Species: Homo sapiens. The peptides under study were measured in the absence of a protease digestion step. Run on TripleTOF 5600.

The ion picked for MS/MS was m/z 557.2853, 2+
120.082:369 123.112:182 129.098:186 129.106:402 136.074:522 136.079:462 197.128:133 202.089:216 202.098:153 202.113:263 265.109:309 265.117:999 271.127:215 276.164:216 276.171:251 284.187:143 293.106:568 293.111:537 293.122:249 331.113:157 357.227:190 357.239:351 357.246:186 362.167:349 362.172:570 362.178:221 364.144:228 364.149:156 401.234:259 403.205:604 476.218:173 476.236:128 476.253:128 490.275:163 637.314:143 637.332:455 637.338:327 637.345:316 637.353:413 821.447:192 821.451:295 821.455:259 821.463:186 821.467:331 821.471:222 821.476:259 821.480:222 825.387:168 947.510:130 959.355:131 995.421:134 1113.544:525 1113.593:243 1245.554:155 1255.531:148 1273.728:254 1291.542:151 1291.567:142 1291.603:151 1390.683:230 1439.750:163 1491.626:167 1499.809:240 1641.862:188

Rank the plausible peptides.
YEAIFKPVM[Oxidation]
Reliability: 99%

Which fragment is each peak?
[(120.082, "immonium F"), (136.074, "immonium Y"), (265.117, "y2"), (293.111, "b2"), (362.172, "y3"), (364.149, "b3"), (490.275, "y4"), (637.338, "y5"), (821.455, "y7")]

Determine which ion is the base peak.
m/z 265.117 is due to y2, that is, the last 2 residues (VM), charge 1+.

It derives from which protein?
Histone deacetylase 1 (HDAC1, Q13547), residues 237 to 245.